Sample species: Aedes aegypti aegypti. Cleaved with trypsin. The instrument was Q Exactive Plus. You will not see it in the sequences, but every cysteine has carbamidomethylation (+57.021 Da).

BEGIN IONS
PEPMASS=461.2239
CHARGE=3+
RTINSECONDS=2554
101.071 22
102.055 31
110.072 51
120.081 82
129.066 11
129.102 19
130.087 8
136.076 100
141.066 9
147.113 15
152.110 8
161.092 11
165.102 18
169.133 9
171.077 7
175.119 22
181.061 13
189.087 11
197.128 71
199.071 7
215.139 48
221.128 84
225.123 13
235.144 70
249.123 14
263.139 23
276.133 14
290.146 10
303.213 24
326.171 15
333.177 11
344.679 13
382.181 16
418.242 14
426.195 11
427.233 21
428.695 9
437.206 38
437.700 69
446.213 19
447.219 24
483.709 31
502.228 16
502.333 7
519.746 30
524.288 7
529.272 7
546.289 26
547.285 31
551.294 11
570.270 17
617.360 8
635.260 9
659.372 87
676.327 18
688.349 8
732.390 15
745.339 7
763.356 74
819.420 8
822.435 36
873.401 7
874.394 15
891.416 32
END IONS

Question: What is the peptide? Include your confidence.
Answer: ELTFQSEEDRK
Certainty: 99%

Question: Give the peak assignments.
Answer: y1 (147.113) | y2 (303.213) | y2++ (152.110) | y3 (418.242) | y4 (547.285) | y5 (676.327) | y6 (763.356) | y6++ (382.181) | y7 (891.416) | y7++ (446.213) | y8++ (519.746) | y9++ (570.270) | y1-H2O (129.102) | y1-NH3 (130.087) | y4-H2O (529.272) | y6-H2O (745.339) | y7-H2O (873.401) | y7-NH3 (874.394) | y7-H2O++ (437.206) | y7-NH3++ (437.700) | b2-H2O (225.123) | b3-H2O (326.171) | a1 (102.055) | a2 (215.139) | immonium Q (101.071) | immonium F (120.081)

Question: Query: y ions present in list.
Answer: y1, y2, y3, y4, y5, y6, y7, y8 and y9.

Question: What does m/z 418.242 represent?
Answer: Assignment for m/z 418.242: y3, i.e. the last 3 residues (DRK), charge 1+.

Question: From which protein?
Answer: Myosin heavy chain (5566990, A0A6I8U458), residues 1851 to 1861; number of other genes with the same peptide: 3.

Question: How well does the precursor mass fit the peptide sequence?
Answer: Theoretical m/z 461.2247; mass error -1.6 ppm.